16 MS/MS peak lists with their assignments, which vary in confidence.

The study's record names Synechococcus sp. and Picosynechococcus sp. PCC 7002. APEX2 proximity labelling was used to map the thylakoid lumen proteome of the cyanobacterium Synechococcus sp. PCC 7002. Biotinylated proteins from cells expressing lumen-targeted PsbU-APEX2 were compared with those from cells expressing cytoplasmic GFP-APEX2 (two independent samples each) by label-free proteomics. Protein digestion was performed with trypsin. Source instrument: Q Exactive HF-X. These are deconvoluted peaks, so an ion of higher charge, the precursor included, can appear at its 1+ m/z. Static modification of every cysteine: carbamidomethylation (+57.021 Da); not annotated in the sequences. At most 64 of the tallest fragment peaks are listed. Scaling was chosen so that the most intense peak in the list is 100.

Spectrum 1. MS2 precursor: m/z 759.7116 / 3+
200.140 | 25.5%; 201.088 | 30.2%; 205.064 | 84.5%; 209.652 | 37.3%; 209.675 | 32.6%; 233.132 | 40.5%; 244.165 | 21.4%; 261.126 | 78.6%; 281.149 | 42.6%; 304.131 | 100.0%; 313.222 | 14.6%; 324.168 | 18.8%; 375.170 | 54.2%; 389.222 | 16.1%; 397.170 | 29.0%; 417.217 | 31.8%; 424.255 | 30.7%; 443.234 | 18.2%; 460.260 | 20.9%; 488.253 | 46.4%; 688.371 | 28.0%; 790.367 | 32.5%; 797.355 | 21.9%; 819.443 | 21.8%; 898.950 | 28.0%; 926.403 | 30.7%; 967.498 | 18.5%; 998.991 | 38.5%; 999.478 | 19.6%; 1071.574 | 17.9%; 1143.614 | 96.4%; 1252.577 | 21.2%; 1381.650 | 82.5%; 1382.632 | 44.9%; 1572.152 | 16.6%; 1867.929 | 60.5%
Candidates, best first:
  GM[Oxidation]VLAKPGSITPHTNFEAEVY (0.90)
Bond coverage: 8 of 20; Neutral mass: 2276.113 Da; Residues whose order the peaks leave open: G1-M2, K6-T11, P12-E17, V20-Y21
Assignments:
ion	m/z
y2	281.15
b2	205.06
b3	304.13
b4	417.22
b5	488.25
b11	1071.57
b17 2+	898.95
b18	1867.93
b19 2+	998.99
b5-CH4SO	424.26
a4	389.22
a5	460.26
int LAK	313.22

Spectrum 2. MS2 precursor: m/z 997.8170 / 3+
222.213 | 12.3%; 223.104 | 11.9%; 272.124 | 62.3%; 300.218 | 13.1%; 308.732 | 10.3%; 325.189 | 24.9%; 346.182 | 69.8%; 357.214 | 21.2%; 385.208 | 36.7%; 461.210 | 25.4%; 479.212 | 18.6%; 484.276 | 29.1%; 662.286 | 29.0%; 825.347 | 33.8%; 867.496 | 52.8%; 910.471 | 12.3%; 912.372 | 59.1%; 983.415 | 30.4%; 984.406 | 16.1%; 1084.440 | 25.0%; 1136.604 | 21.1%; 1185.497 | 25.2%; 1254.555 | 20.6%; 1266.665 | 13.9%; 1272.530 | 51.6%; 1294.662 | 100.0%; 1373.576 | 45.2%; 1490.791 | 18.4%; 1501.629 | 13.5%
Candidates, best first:
  AAEIVVQRPGDSAPVQTSTTASYSNN[Deamidated]GNR (0.98)
Bond coverage: 16 of 28; Neutral mass: 2990.429 Da; Residues whose order the peaks leave open: A1-E3, V6-R8, P9-D11, S12-A13, P14-V15, S24-N25, G27-R29
Assignments:
ion	m/z
y3	346.18
y4	461.21
y6	662.29
y7	825.35
y8	912.37
y9	983.42
y11	1185.50
y12	1272.53
y13	1373.58
y14	1501.63
b3	272.12
b4	385.21
b5	484.28
b8	867.50
b11	1136.60
b13	1294.66
b15	1490.79
y12-H2O	1254.56
a4	357.21

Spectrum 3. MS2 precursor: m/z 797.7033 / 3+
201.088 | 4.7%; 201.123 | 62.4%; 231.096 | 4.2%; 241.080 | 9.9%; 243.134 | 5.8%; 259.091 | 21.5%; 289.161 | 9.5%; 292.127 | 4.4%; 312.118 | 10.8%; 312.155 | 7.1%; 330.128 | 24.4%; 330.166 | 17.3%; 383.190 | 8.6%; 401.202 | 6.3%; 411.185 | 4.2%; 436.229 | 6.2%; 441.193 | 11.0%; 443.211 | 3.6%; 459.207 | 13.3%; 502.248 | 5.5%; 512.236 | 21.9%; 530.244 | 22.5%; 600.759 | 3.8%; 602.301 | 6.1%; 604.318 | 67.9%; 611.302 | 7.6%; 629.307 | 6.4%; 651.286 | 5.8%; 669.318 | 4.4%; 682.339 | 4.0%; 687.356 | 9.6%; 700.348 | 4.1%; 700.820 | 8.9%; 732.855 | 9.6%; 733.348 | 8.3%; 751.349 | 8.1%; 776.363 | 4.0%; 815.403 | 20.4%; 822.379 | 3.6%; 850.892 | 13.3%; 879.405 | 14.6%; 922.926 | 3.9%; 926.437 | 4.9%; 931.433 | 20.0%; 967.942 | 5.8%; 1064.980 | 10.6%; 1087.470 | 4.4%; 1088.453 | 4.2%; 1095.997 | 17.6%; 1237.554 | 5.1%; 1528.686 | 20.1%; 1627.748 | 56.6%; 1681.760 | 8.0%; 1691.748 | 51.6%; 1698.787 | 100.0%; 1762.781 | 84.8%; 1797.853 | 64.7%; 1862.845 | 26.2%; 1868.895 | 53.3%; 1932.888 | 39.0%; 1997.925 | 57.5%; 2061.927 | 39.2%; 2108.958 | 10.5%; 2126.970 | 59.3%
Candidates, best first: unassigned
Neutral mass: 2390.088 Da

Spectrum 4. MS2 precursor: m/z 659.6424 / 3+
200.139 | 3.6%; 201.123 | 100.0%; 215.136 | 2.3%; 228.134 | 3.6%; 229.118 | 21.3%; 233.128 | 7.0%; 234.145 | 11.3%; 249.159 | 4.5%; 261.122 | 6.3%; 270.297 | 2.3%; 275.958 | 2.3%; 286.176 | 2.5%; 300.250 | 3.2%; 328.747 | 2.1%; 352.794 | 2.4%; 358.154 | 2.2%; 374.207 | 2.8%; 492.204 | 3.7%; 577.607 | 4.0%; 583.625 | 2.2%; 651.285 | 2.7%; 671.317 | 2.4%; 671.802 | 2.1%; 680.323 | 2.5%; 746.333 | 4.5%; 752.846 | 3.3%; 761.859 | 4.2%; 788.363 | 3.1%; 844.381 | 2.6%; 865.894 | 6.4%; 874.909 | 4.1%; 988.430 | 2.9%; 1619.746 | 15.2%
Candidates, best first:
  DIEPYIVDAQFTALESK with a calcium ion in place of two protons (+37.947 Da) (unlocalised) (0.40)
  something unlisted (0.60)
Neutral mass: 1975.905 Da
Assignments:
ion	m/z
y2	234.15
y12 2+	680.32
y13 2+	761.86
y14	1619.75
y15 2+	874.91
b2	229.12
b3	358.15
y12-H2O 2+	671.32
y12-NH3 2+	671.80
y13-H2O 2+	752.85
y15-H2O 2+	865.89
a2	201.12
int PY-CO	233.13
int PY	261.12
int TAL	286.18
int PYI	374.21

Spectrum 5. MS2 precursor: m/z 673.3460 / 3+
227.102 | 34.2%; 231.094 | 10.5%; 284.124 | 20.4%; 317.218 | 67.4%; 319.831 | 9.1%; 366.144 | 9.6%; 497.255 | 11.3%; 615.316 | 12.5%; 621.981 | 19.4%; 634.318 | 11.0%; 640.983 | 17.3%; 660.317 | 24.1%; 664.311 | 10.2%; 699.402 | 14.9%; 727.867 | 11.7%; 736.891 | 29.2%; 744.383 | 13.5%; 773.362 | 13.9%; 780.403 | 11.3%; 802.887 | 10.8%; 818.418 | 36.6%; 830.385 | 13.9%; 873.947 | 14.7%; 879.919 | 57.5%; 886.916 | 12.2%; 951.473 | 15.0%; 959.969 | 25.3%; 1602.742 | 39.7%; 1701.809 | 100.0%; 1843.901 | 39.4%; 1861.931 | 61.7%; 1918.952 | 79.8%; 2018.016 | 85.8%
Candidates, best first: unknown
Neutral mass: 2017.016 Da

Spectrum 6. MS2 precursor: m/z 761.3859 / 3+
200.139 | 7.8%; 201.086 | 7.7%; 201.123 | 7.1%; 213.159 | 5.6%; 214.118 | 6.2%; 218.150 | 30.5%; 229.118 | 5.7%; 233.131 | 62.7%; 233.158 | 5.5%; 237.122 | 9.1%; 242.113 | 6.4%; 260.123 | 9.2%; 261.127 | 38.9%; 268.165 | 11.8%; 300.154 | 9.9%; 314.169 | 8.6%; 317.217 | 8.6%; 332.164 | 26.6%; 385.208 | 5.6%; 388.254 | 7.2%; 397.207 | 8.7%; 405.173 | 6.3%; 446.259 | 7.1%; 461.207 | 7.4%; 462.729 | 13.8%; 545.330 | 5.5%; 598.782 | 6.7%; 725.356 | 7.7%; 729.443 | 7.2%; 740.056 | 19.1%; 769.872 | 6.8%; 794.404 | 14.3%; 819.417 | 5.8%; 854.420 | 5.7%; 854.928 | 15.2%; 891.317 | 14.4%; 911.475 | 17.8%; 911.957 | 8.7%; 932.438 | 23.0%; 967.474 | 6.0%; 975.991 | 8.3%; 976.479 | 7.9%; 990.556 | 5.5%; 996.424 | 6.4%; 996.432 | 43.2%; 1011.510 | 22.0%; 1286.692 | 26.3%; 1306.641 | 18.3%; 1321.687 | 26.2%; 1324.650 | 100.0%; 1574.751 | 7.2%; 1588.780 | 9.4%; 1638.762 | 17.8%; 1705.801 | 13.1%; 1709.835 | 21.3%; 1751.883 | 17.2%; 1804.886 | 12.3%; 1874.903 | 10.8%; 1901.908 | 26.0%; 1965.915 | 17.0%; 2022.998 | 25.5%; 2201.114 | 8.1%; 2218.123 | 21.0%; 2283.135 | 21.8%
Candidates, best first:
  M[Oxidation]LAELAVVDPQAFAQVVEVAK with a calcium ion in place of two protons (+37.947 Da) (unlocalised) (0.90)
Neutral mass: 2281.136 Da
Assignments:
ion	m/z
y2	218.15
y3	317.22
y4	446.26
y5	545.33
y9	990.56
y12	1286.69
y14 2+	769.87
y15 2+	819.42
y16 2+	854.93
y17 2+	911.48
y18 2+	975.99
y19 2+	1011.51
b2	261.13
b3	332.16
b4	461.21
b9	996.43
b15	1638.76
b18	1965.92
y2-H2O	200.14
y2-NH3	201.12
y17-NH3	1804.89
y18-NH3 2+	967.47
b3-CH4SO	268.17
b4-CH4SO	397.21
b9-CH4SO	932.44
b15-CH4SO	1574.75
a2	233.13
int AE	201.09
int VE	229.12
int EVA	300.15
int LAE	314.17
int AELA	385.21

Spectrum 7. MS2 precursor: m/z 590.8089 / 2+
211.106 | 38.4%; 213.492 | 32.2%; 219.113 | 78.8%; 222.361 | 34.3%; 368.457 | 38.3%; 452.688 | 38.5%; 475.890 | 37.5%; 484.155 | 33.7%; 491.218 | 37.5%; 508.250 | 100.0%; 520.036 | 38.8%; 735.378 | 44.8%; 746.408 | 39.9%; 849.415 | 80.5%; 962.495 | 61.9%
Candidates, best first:
  AFINNLP[Oxidation]GYR (0.35)
  something unlisted (0.65)
Neutral mass: 1179.603 Da
Assignments:
ion	m/z
y4	508.25
y6	735.38
y7	849.42
y8	962.50
b2	219.11
y4-NH3	491.22

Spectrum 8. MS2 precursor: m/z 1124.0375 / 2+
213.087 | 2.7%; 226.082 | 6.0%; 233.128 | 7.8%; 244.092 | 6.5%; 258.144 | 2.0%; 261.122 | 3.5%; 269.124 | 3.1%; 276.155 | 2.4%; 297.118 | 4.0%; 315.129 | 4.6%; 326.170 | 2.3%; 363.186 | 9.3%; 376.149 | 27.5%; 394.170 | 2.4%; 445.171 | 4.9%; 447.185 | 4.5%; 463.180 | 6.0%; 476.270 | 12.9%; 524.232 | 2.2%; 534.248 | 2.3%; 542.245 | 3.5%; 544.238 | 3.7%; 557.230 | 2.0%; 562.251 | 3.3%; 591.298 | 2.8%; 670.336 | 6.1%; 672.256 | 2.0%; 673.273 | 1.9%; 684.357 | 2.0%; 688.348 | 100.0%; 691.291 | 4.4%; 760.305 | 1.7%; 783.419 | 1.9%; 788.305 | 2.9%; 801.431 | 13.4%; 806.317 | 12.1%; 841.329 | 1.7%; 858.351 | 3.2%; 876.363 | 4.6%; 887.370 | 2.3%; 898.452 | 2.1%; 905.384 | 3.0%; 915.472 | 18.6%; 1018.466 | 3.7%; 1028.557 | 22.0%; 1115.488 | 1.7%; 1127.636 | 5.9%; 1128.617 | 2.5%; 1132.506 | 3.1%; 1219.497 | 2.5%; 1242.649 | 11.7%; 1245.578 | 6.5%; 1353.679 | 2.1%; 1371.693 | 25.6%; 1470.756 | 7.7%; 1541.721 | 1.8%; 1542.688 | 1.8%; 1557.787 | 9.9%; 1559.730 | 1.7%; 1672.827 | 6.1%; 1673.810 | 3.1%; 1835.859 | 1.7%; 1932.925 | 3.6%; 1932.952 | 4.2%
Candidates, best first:
  ENAPYDSVEDVLNIPDLSEK (0.99)
Bond coverage: 17 of 19; Neutral mass: 2246.060 Da; Residues whose order the peaks leave open: E1-N2, E19-K20
Assignments:
ion	m/z
y2	276.16
y3	363.19
y4	476.27
y5	591.30
y6	688.35
y7	801.43
y8	915.47
y9	1028.56
y10	1127.64
y11	1242.65
y12	1371.69
y13	1470.76
y14	1557.79
y15	1672.83
y16	1835.86
y17	1932.95
b2	244.09
b3	315.13
b8	876.36
b11	1219.50
b14	1559.73
y2-H2O	258.14
y6-H2O	670.34
y7-H2O	783.42
y8-NH3	898.45
y12-H2O	1353.68
b2-H2O	226.08
b3-H2O	297.12
b4-H2O	394.17
b5-H2O	557.23
b6-H2O	672.26
b8-H2O	858.35
b14-H2O	1541.72
b14-NH3	1542.69
int PD	213.09
int PY-CO	233.13
int PY	261.12
int IPD	326.17
int PYD	376.15
int APYD	447.19
int PYDS	463.18
int PDLSE	542.25
int PYDSV	562.25
int PYDSVE	691.29

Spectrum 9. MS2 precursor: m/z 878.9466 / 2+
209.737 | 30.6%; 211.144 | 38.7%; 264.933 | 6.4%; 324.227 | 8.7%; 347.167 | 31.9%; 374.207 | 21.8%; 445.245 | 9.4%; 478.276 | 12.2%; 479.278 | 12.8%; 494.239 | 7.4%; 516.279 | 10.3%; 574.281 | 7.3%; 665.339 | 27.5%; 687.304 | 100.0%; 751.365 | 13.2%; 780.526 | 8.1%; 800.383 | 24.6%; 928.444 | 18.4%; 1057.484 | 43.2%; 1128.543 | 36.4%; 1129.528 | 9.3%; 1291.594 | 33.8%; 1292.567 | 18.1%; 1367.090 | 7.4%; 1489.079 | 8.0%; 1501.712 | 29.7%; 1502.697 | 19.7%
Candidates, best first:
  AALPLYAEQLPQN[Deamidated]GDR (0.98)
Bond coverage: 8 of 15; Neutral mass: 1755.879 Da; Residues whose order the peaks leave open: A1-L3, P4-L5, P11-N13, G14-R16
Assignments:
ion	m/z
y3	347.17
y6	687.30
y7	800.38
y8	928.44
y9	1057.48
y10	1128.54
y11	1291.59
y13	1501.71
y13 2+	751.37
int LP	211.14
int LPL	324.23
int PLY	374.21
int PLYA	445.25
int PLYAE	574.28

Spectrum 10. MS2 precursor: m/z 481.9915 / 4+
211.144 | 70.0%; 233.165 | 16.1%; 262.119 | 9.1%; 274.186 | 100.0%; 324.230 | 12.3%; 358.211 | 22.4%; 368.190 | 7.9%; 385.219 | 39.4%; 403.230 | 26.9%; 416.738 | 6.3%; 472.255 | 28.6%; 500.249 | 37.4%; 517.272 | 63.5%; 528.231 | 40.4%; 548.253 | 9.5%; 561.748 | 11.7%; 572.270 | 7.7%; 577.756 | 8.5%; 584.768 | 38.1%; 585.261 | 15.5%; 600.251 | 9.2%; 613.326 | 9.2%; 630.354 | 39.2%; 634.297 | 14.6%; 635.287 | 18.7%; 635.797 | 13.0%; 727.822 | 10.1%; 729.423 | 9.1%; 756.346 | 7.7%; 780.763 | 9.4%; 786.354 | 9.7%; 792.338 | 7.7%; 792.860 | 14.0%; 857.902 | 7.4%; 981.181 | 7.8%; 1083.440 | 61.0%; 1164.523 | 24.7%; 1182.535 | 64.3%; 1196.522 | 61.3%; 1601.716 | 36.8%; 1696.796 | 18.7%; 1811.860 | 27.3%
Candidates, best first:
  LPLFNASSAQEVLNEVR plus a calcium ion in place of two protons (+37.947 Da), site not determined (0.90)
Neutral mass: 1923.937 Da
Assignments:
ion	m/z
y2	274.19
y3	403.23
y4	517.27
y5	630.35
y6	729.42
y9 2+	548.25
y10	1182.54
y11 2+	635.29
y13 2+	727.82
y14	1601.72
y15 2+	857.90
y16	1811.86
b2	211.14
b3	324.23
b11	1196.52
y3-H2O	385.22
y4-NH3	500.25
y5-NH3	613.33
y10-H2O	1164.52
y14-NH3 2+	792.86
y15-H2O	1696.80
int FN	262.12
int PLF	358.21
int PLFN	472.26

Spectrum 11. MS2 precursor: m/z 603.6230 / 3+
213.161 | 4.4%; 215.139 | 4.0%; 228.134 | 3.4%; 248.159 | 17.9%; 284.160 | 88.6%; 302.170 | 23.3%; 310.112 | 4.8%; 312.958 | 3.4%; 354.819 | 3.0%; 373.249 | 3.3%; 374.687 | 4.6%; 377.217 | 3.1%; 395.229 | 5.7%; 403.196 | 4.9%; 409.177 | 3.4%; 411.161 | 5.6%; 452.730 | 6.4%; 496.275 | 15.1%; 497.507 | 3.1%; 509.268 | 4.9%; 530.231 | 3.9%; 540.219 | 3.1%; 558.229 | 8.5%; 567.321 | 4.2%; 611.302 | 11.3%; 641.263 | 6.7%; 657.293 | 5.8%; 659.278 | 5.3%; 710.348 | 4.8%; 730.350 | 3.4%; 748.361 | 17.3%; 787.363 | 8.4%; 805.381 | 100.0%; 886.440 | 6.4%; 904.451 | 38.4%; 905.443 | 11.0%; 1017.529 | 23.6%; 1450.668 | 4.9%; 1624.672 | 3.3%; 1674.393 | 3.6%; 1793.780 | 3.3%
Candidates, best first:
  ALAAYEERLEVSDEDV (0.40)
  something unlisted (0.60)
Neutral mass: 1807.847 Da
Assignments:
ion	m/z
b7	748.36
b8	904.45
b8 2+	452.73
b9	1017.53
b9 2+	509.27
b7-H2O	730.35
b8-H2O	886.44

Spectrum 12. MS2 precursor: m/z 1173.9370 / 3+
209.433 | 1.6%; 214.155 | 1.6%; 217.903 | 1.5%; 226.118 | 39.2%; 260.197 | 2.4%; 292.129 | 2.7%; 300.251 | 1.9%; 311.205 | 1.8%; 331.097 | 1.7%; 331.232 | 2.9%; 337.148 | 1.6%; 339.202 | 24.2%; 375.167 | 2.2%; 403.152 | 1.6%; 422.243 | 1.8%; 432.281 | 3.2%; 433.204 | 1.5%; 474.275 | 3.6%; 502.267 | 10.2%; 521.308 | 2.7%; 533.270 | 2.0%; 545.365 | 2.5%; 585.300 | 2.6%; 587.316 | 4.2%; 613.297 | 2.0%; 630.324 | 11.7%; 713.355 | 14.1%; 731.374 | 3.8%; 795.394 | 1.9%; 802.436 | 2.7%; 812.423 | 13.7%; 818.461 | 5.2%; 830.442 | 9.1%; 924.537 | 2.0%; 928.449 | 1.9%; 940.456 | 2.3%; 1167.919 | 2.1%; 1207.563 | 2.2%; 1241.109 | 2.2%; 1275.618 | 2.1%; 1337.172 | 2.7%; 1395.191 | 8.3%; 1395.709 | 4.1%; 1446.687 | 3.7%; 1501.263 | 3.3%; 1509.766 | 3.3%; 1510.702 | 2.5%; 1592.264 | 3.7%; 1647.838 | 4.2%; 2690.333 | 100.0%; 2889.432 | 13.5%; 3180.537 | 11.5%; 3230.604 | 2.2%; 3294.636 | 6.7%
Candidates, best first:
  PQLYQTVPLSNISQAEQQDRYLESGELTALK (0.90)
Bond coverage: 13 of 30; Neutral mass: 3518.789 Da; Residues whose order the peaks leave open: P1-Q2, P8-A15, E16-E23, G25-E26, L30-K31
Assignments:
ion	m/z
y2	260.20
y3	331.23
y4	432.28
y5	545.37
y8	818.46
y16 2+	940.46
y24	2690.33
y27 2+	1509.77
y29	3294.64
y29 2+	1647.84
b2	226.12
b3	339.20
b4	502.27
b5	630.32
b6	731.37
b7	830.44
b24 2+	1395.19
y24-NH3 2+	1337.17
y27-NH3 2+	1501.26
b5-NH3	613.30
b6-H2O	713.36
b7-H2O	812.42
a3	311.21
precursor-H2O 3+	1167.92
int YQ	292.13
int QLYQ	533.27

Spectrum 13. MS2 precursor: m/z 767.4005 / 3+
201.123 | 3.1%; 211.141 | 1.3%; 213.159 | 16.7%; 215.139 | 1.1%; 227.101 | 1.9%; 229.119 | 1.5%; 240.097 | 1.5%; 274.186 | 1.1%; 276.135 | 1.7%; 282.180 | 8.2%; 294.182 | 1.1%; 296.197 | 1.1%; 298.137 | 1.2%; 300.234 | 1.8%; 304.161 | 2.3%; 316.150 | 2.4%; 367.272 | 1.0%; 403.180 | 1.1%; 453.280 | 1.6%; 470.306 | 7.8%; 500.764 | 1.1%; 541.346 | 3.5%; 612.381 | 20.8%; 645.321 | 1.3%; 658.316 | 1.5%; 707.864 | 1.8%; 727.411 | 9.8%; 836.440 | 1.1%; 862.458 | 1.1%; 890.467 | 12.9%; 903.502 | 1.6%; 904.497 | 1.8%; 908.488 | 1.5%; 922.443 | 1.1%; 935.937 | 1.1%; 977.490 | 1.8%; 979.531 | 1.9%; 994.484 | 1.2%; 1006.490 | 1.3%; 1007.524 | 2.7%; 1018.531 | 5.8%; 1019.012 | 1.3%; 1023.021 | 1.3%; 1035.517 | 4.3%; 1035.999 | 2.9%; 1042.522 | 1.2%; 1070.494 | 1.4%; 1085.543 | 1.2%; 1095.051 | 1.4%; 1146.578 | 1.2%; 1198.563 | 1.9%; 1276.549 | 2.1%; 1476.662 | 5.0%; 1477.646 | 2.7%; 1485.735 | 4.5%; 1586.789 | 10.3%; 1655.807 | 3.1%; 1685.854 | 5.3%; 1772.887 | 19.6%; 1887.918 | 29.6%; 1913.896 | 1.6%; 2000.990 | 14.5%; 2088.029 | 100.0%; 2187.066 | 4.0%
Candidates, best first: not identified
Neutral mass: 2299.180 Da

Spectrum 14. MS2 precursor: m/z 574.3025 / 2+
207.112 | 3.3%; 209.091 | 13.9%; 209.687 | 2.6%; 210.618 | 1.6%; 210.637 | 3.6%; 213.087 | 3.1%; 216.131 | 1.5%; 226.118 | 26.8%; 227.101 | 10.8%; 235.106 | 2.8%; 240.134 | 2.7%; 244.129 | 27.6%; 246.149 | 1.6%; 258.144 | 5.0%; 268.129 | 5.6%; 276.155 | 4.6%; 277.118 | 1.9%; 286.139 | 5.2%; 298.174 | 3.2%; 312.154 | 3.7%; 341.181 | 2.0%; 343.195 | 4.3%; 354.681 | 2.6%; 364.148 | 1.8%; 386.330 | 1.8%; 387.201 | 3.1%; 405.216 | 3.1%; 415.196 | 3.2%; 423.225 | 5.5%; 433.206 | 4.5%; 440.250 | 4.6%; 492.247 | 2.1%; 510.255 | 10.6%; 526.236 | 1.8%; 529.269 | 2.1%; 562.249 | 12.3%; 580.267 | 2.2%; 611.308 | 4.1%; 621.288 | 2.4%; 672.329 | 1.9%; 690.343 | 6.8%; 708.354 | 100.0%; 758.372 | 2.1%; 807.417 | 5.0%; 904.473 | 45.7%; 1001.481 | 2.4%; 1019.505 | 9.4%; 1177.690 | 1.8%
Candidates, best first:
  KDPVPTSFEK (0.99)
Bond coverage: 9 of 9; Neutral mass: 1146.590 Da; Residues whose order the peaks leave open: none
Assignments:
ion	m/z
y2	276.16
y3	423.23
y4	510.26
y5	611.31
y6	708.35
y6 2+	354.68
y7	807.42
y8	904.47
y9	1019.51
b2	244.13
b3	341.18
b4	440.25
b9	1001.48
y2-H2O	258.14
y3-H2O	405.22
y4-H2O	492.25
y6-H2O	690.34
b2-H2O	226.12
b2-NH3	227.10
a2	216.13
int SF-CO	207.11
int DP	213.09
int SF	235.11
int PTS-H2O	268.13
int FE	277.12
int PTS	286.14
int VPT	298.17
int DPV	312.15
int SFE	364.15
int PTSF	433.21
int PTSFE	562.25

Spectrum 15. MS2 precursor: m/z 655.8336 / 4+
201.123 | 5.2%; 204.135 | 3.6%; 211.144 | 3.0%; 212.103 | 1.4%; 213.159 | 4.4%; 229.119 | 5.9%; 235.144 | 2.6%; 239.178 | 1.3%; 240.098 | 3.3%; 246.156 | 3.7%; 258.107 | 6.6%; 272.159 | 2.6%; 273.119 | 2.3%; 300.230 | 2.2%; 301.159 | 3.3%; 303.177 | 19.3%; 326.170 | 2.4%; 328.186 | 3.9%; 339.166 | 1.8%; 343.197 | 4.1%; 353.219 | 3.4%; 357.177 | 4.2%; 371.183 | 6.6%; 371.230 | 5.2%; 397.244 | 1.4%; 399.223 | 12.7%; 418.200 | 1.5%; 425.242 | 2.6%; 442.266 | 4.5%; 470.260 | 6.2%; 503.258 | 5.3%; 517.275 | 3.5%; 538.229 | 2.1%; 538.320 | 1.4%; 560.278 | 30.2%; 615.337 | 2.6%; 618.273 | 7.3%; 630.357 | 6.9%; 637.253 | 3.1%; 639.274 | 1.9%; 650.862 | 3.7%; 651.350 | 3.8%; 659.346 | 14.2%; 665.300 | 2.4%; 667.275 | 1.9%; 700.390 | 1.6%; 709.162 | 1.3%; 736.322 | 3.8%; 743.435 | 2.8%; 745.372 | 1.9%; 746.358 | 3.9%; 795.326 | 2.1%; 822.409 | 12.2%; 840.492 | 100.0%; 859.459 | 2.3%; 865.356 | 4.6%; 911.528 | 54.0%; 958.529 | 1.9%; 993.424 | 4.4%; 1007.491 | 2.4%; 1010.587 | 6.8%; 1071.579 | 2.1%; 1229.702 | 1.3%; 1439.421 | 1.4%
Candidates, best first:
  TPHGDEVEQVEVAGTLVLKPSDN[Deamidated]GK (0.85)
  something unlisted (0.15)
Bond coverage: 12 of 24; Neutral mass: 2619.305 Da; Residues whose order the peaks leave open: T1-E6, V10-E11, G14-L16, P20-N23, G24-K25
Assignments:
ion	m/z
y2	204.14
y6	618.27
y7	746.36
y8	859.46
y9	958.53
y12 2+	615.34
y13 2+	650.86
y14 2+	700.39
b6	637.25
b7	736.32
b8	865.36
b9	993.42
b10-NH3 2+	538.23

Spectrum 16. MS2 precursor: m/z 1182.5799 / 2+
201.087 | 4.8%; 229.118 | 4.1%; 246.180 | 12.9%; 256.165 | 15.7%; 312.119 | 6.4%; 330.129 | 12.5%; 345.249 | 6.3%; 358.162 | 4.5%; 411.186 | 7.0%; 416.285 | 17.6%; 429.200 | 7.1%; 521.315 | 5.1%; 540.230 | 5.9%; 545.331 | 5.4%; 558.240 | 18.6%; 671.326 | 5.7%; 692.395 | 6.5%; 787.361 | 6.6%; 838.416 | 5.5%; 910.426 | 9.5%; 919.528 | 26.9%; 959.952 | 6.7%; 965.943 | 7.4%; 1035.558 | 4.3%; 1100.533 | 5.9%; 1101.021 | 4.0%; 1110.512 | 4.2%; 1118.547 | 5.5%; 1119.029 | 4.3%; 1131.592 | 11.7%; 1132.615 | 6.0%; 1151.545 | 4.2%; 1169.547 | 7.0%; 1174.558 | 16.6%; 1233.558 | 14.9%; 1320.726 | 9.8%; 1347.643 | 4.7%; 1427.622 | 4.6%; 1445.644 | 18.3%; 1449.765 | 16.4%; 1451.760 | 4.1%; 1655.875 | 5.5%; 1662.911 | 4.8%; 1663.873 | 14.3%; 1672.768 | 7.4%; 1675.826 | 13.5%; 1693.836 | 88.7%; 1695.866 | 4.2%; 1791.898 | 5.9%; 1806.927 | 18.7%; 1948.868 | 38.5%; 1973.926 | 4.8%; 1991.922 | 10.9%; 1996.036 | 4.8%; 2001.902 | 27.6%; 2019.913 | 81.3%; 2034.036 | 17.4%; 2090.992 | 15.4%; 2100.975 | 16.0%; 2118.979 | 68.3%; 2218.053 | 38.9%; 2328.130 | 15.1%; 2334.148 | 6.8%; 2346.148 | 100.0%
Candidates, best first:
  EAEVEIPQSVLPDQVFEAVVK with a calcium ion in place of two protons (+37.947 Da) (unlocalised) (0.90)
Neutral mass: 2363.145 Da
Assignments:
ion	m/z
y2	246.18
y3	345.25
y4	416.29
y5	545.33
y6	692.40
y8	919.53
y10	1169.55
y15	1693.84
y16	1806.93
b2	201.09
b3	330.13
b4	429.20
b5	558.24
b6	671.33
b13	1445.64
b15	1672.77
b17	1948.87
b18	2019.91
b19	2118.98
b20	2218.05
y10-H2O	1151.55
y15-H2O	1675.83
y15-H2O 2+	838.42
b3-H2O	312.12
b4-H2O	411.19
b5-H2O	540.23
b13-H2O	1427.62
b18-H2O	2001.90
b19-H2O	2100.98
a18	1991.92
a19	2090.99
int EV	229.12
int EVE	358.16